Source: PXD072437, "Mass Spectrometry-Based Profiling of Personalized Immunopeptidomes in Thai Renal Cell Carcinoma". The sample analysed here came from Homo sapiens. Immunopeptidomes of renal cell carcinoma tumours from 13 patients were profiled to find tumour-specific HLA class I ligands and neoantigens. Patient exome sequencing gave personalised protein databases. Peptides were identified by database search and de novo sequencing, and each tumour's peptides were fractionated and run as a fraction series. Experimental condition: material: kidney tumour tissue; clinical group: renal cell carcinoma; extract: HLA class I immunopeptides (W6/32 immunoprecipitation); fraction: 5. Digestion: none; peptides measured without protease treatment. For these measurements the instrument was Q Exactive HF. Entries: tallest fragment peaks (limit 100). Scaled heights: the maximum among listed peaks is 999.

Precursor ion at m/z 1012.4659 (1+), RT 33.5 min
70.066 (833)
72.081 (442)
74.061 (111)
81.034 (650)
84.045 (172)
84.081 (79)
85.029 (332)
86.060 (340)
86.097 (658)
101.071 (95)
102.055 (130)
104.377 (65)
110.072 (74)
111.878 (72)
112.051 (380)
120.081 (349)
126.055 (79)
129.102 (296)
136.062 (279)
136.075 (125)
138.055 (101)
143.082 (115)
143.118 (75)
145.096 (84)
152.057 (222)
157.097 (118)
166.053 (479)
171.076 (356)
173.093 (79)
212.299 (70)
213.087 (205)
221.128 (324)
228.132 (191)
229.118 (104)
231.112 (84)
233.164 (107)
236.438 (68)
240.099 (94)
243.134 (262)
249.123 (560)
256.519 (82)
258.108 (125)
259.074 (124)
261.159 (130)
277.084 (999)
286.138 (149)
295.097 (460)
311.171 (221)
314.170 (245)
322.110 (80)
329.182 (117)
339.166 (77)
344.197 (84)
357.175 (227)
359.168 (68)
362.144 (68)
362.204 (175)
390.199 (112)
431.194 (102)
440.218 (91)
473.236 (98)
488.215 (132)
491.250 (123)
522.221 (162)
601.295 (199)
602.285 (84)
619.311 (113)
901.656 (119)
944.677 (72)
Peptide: TFLEAGVEM[Oxidation]
Confidence: 99%
Formula: C44H69N9O16S
Calculated monoisotopic mass: 1011.4583 Da
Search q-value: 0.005
From protein: Talin-1 (TLN1, Q9Y490)
Location: 1280-1288
Matched peaks: 72.081 (imm V); 74.061 (a1); 84.045 (imm E-H2O); 86.097 (imm L/I); 102.055 (imm E); 120.081 (imm F); 166.053 (y1); 221.128 (a2); 228.132 (int AGV); 240.099 (int EAG-H2O); 249.123 (b2); 258.108 (int EAG); 277.084 (y2-H2O); 286.138 (int GVE); 295.097 (y2); 314.170 (int LEA); 357.175 (int EAGV); 362.204 (b3); 390.199 (int FLE); 473.236 (b4-H2O); 491.250 (b4); 522.221 (y5); 601.295 (b6-H2O); 619.311 (b6)